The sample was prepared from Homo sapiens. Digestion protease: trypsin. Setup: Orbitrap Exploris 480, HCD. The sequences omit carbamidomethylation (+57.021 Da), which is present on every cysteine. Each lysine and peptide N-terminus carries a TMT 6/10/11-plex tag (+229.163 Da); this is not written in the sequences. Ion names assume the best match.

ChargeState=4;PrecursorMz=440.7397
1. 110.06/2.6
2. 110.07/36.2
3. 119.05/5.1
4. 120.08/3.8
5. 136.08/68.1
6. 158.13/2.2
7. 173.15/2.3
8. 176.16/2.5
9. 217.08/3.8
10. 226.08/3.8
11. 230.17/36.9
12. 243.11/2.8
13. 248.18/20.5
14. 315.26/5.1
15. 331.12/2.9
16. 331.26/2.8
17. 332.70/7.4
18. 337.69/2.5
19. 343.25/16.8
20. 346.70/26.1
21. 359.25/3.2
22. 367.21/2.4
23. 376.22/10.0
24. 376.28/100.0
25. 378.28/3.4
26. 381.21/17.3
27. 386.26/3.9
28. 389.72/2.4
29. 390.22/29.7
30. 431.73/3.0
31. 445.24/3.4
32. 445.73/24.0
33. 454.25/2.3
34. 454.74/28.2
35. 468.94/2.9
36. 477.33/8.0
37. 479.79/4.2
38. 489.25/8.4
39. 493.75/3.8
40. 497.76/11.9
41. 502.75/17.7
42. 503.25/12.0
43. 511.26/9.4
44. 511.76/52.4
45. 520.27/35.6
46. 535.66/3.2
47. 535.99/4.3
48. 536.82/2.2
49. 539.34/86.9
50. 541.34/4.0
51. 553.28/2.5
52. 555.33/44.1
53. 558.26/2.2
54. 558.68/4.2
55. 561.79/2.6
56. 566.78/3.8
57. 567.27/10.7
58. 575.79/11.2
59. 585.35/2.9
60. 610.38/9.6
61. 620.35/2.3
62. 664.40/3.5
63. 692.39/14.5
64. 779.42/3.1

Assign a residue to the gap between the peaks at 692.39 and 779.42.
The gap amounts to 87.03; the matching residue is serine (S) at residue mass 87.03.

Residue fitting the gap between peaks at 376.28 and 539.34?
Here the gap is 163.06, a match for tyrosine (Y) with its residue mass of 163.06.

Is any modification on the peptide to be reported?
Modifications to report: none.

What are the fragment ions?
376.28 = y(1), 539.34 = y(2), 610.38 = y(3), 343.25 = b(1), 555.33 = b(3), 692.39 = b(4), 346.70 = b(4)^2, 779.42 = b(5), 390.22 = b(5)^2, 454.74 = b(6)^2, 511.76 = b(7)^2, 575.79 = b(8)^2, 359.25 = y(1)-NH3, 337.69 = b(4)-H2O^2, 381.21 = b(5)-H2O^2, 445.73 = b(6)-H2O^2, 502.75 = b(7)-H2O^2, 503.25 = b(7)-NH3^2, 566.78 = b(8)-H2O^2, 567.27 = b(8)-NH3^2, 315.26 = a(1), 664.40 = a(4), 217.08 = internal SE, 243.11 = internal NQ, 331.12 = internal SEN, 110.07 = Imm-H, 136.08 = Imm-Y, 230.17 = whole tag

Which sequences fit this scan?
LPDHSENQAYK - 99%